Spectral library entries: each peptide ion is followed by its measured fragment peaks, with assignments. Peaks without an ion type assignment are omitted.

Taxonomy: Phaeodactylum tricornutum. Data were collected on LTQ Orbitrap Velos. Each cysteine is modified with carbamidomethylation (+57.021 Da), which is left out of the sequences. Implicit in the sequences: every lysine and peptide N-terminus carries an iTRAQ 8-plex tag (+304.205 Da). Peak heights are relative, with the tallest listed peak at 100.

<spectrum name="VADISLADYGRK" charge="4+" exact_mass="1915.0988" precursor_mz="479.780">
<moz>136.08 173.13 187.07 201.12 305.21 376.28 404.28 414.25 471.77 475.31 507.28 563.83 590.34 598.34 607.34 663.88 703.42 721.39 772.44 773.44 790.45 1013.57</moz>
<RelativeIntensity>4 14 5 11 11 4 33 37 18 13 69 43 90 4 100 9 10 8 10 4 7 4</RelativeIntensity>
<ion>"immonium Y" "IS-28 internal" "AD internal" "IS internal" "tag ion" "a1" "b1" "y4^2+" "y5^2+" "b2" "y6^2+" "y7^2+" "b3" "y8-18^2+" "y8^2+" "y9^2+" "b4" "y10^2+" "b5-18" "b5-18 M+1" "b5" "y6"</ion>
</spectrum>
Estimated confidence: secure

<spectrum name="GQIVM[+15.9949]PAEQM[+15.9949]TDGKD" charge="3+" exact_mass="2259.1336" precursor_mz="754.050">
<moz>490.29 603.37 623.36 697.83 702.44 706.34 738.39 785.48 839.44 840.43 849.48 922.48 986.48 1017.57 1097.51 1114.54 1146.61 1243.58 1411.66</moz>
<RelativeIntensity>17 23 16 6 44 40 14 10 33 10 100 7 17 16 7 12 17 18 13</RelativeIntensity>
<ion>"b2" "b3" "y3" "y10-17^2+" "b4" "y10^2+" "y4" "b5-64" "y5" "y5 M+1" "b5" "y6-64" "y6" "b7" "y7-17" "y7" "b8" "y8" "y10"</ion>
</spectrum>
Estimated confidence: secure

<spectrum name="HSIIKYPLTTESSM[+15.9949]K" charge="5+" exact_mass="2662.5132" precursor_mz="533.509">
<moz>102.05 110.07 136.08 183.15 185.09 203.10 211.14 221.64 231.10 235.07 256.15 265.15 267.68 294.18 299.68 305.21 311.20 312.19 312.69 321.70 343.20 378.24 386.71 396.59 442.27 450.95 451.32 483.30 520.99 529.30 554.68 555.01 594.39 596.37 598.35 621.38 642.39 675.92 685.38 708.42 772.42 780.99 823.01 831.51 873.03</moz>
<RelativeIntensity>16 15 14 19 11 7 16 18 8 6 12 32 19 15 21 14 14 12 21 36 16 14 6 95 11 100 91 10 26 12 8 10 62 5 24 8 12 92 17 11 19 19 6 9 6</RelativeIntensity>
<ion>"immonium E" "immonium H" "immonium Y" "PL-28 internal" "TT-18 internal" "TT internal" "PL internal" "b1^2+" "TE internal" "SM[+15.9949] internal" "b2-18^2+" "b2^2+" "y2-64^2+" "PLT-18 internal" "y2^2+" "tag ion" "y3-64^2+" "PLT internal" "b3-18^2+" "b3^2+" "y3^2+" "b4^2+" "y4^2+" "b5^3+" "b1" "b6^3+" "y1" "b7^3+" "b8^3+" "b2" "b9^3+" "b9^3+ M+1" "b5^2+" "KY internal" "y2" "y3-64" "b3" "b6^2+" "y3" "y4-64" "y4" "b8^2+" "b9-17^2+" "b9^2+" "b10-18^2+"</ion>
</spectrum>
Estimated confidence: secure

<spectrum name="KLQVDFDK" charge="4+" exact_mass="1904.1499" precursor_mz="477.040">
<moz>101.07 215.10 226.16 235.11 242.15 263.10 305.22 369.26 425.80 451.31 489.83 539.36 566.34 588.36 596.88 713.41 828.44 927.51</moz>
<RelativeIntensity>4 6 4 18 8 11 11 74 64 86 97 11 53 8 100 28 23 7</RelativeIntensity>
<ion>"immonium Q" "VD internal" "y1^2+" "DF-28 internal" "LQ internal" "DF internal" "tag ion" "b1^2+" "b2^2+" "y1" "b3^2+" "b4^2+" "y2" "b5-17^2+" "b5^2+" "y3" "y4" "y5"</ion>
</spectrum>
Estimated confidence: secure